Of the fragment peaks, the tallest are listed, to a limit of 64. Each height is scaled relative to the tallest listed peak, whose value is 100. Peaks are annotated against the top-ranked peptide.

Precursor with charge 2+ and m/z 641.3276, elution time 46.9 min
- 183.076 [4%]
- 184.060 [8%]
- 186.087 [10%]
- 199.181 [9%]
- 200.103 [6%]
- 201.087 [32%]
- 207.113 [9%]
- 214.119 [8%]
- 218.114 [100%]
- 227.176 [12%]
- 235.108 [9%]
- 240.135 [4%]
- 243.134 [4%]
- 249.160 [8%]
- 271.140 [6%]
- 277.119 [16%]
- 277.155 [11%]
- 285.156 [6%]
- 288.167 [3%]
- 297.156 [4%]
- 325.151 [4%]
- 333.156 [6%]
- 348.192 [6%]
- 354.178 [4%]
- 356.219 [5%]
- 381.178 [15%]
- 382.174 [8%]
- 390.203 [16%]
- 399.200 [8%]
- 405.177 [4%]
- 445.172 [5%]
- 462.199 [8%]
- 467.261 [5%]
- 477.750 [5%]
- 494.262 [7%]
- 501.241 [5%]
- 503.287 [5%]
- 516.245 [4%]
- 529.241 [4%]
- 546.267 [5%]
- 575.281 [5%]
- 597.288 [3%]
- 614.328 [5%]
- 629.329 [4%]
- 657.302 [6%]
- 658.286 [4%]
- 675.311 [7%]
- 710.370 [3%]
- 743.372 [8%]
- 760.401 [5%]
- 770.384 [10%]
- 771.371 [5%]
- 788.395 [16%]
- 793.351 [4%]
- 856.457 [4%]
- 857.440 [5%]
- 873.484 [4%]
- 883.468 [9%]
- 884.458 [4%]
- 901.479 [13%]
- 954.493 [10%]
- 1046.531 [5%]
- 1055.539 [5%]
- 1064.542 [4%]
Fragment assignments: 218.11 y2 +AQ; 381.18 y3 +Y; 494.26 y4 +L; 214.12 b3 +GGV; 271.14 b4 +G; 399.20 b5 +Q; 546.27 b6 +F; 675.31 b7 +E; 788.40 b8 +I; 901.48 b9 +L; 1064.54 b10 +Y; 200.10 y2-H2O; 201.09 y2-NH3; 382.17 b5-NH3; 529.24 b6-NH3; 657.30 b7-H2O; 658.29 b7-NH3; 770.38 b8-H2O; 771.37 b8-NH3; 884.46 b9-NH3; 1046.53 b10-H2O; 760.40 a8; 873.48 a9; 186.09 internal GQ; 199.18 internal IL-CO; 207.11 internal YA-CO; 227.18 internal IL; 235.11 internal YA; 243.13 internal EI; 249.16 internal LY-CO; 277.12 internal FE; 277.16 internal LY; 285.16 internal VGQ; 333.16 internal GQF; 348.19 internal LYA; 356.22 internal EIL; 390.20 internal FEI; 405.18 internal QFE; 462.20 internal GQFE; 503.29 internal FEIL
Sequence: GGVGQFEILYAQ 0.99
Calculated mass: 1280.6401 Da
Error: +0.4 ppm
Matched intensity: 78%
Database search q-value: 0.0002
Protein: Bacteriochlorophyll a protein (fmoA, Q46393)
Protein positions: 355-366
Species: Chlorobaculum tepidum
Neutral mass: 1280.641 Da
Order not fixed by the main ion series: G1-V3, A11-Q12

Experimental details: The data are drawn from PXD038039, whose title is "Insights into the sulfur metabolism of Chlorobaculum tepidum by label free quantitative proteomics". The material is from Chlorobaculum tepidum TLS. Sample conditions: material: extracellular sulfur globules; time: 40 hours post incubation. Peptides were produced with trypsin as the protease. Fragmentation mode: HCD.